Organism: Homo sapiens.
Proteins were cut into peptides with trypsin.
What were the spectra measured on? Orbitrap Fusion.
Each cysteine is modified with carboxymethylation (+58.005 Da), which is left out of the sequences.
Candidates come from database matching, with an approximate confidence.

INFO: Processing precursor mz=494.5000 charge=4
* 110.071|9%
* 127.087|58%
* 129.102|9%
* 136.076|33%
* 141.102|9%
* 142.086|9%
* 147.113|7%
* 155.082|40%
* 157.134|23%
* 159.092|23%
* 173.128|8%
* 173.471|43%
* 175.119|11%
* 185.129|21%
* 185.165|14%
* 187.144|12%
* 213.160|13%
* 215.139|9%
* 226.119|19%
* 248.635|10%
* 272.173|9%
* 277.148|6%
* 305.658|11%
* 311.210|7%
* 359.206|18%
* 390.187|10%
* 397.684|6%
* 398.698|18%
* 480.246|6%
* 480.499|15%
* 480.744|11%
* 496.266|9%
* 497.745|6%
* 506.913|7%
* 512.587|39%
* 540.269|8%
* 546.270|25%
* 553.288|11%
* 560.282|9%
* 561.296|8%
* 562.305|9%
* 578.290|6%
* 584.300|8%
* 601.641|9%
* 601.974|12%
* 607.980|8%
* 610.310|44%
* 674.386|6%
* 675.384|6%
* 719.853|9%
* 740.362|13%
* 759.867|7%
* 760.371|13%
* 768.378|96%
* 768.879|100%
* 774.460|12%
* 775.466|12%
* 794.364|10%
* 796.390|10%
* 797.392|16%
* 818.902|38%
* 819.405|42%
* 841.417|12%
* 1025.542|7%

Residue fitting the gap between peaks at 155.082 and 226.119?
The observed gap, 71.037, agrees with the residue mass of alanine (A), 71.037.

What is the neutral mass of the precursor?
1973.971 Da. Working: subtract the proton mass 1.00728 from the m/z, then multiply by 4.

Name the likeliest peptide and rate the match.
{"GPALTPIRDEEWGGHSPR": "99%"}

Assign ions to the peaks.
110.071 (H immonium), 127.087 (a2), 155.082 (b2), 157.134 (int. AL-CO), 159.092 (W immonium), 175.119 (y1), 185.129 (int. AL), 187.144 (int. LT-CO), 215.139 (int. LT), 226.119 (b3), 248.635 (y4(2+)), 272.173 (y2), 277.148 (y5(2+)), 305.658 (y6(2+)), 359.206 (y3), 390.187 (y7-NH3(2+)), 398.698 (y7(2+)), 480.246 (y17(4+)), 496.266 (y4), 512.587 (y13(3+)), 546.270 (y14(3+)), 553.288 (y5), 610.310 (y6), 719.853 (y12(2+)), 740.362 (b14(2+)), 759.867 (y13-NH3(2+)), 768.378 (y13(2+)), 768.879 (y13(2+) 13C), 796.390 (y7), 818.902 (y14(2+)), 819.405 (y14(2+) 13C)